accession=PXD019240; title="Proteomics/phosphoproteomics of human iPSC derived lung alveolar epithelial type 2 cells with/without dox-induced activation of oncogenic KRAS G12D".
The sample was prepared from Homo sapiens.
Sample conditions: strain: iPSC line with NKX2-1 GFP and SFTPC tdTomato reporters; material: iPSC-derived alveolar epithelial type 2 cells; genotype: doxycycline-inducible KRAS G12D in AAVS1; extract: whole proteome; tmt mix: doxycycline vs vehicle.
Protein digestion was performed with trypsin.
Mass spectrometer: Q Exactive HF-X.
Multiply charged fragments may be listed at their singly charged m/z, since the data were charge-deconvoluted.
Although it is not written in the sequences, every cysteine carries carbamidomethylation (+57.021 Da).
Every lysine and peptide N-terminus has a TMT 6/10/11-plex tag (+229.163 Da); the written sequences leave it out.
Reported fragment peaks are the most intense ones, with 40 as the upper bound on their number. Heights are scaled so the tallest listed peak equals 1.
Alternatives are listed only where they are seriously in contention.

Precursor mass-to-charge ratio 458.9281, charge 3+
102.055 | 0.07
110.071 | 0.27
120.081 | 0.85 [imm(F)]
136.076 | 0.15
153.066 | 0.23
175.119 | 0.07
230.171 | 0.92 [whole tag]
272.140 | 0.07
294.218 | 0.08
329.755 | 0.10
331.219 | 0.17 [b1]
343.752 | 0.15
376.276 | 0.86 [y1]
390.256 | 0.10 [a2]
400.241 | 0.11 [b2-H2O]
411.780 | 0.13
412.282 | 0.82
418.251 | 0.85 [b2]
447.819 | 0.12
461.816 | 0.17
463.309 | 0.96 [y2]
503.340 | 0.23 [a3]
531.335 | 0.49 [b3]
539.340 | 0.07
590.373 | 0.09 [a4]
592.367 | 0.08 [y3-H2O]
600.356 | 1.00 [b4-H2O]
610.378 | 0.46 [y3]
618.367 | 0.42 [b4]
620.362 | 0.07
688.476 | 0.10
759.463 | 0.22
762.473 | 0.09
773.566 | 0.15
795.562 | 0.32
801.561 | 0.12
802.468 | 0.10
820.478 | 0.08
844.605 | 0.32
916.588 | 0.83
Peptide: TSLSM[+15.9949]FSK [secure, 99%]
Mods: oxidation on M5 | Theoretical neutral mass: 1373.7630 Da | Precursor mass error: -0.4 ppm | Intensity explained: 61% | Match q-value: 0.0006 | Protein match: Sorting nexin-2 (SNX2, O60749) | Position in protein: 168-175 | Observed mass: 1373.762 Da